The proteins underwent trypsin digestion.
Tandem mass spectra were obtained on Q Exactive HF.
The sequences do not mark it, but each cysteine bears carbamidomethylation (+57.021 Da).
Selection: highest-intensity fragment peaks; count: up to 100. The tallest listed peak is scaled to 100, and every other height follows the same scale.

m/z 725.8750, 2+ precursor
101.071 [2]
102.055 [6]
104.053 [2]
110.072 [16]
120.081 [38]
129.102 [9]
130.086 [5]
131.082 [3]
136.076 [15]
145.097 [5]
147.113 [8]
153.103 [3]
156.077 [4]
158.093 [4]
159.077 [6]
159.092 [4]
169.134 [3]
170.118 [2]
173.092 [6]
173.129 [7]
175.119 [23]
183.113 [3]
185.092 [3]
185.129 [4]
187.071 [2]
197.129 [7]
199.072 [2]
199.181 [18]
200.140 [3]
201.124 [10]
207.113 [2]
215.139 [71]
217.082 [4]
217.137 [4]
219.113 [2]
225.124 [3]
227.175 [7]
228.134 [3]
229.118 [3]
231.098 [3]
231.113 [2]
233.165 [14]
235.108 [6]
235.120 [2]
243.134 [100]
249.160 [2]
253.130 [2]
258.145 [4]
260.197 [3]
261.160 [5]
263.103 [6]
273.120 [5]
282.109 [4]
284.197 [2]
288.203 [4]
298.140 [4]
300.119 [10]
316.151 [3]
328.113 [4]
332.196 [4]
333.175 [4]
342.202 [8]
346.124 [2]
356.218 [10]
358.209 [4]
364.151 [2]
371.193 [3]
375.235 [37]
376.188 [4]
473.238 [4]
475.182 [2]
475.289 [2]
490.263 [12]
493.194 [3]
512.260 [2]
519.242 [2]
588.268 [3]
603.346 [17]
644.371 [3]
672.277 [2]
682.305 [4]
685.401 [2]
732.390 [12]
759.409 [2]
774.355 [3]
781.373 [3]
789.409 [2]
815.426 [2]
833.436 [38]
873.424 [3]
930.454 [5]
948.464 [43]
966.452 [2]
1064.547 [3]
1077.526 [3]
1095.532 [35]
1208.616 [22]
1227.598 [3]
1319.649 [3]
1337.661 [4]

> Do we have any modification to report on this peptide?
Modifications to report: none.

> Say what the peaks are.
y1+ 175.119, y2+ 288.203, y3+ 375.235, y4+ 490.263, y5+ 603.346, y6+ 732.390, y7+ 833.436, y8+ 948.464, y9+ 1095.532, y10+ 1208.616, y11+ 1337.661, b2+ 243.134, b3+ 356.218, y1-NH3+ 158.093, y3-NH3+ 358.209, y4-NH3+ 473.238, y7-H2O+ 815.426, y8-H2O+ 930.454, y9-H2O+ 1077.526, y11-H2O+ 1319.649, b2-H2O+ 225.124, a2+ 215.139, internal SI-CO 173.129, internal SI-H2O 183.113, internal DT-H2O 199.072, internal SI 201.124, internal DT 217.082, internal ID 229.118, internal TE 231.098, internal LF-CO 233.165, internal FD-CO 235.108, internal LF 261.160, internal FD 263.103, internal IDS-H2O 298.140, internal IDS 316.151, internal DTE-H2O 328.113, internal DTE 346.124, internal FDT 364.151, internal LFD 376.188, internal FDTE 493.194, immonium E 102.055, immonium F 120.081

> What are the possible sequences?
- IELFDTEIDSIR (0.99)

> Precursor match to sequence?
Expected m/z 725.8748; deviation +0.2 ppm.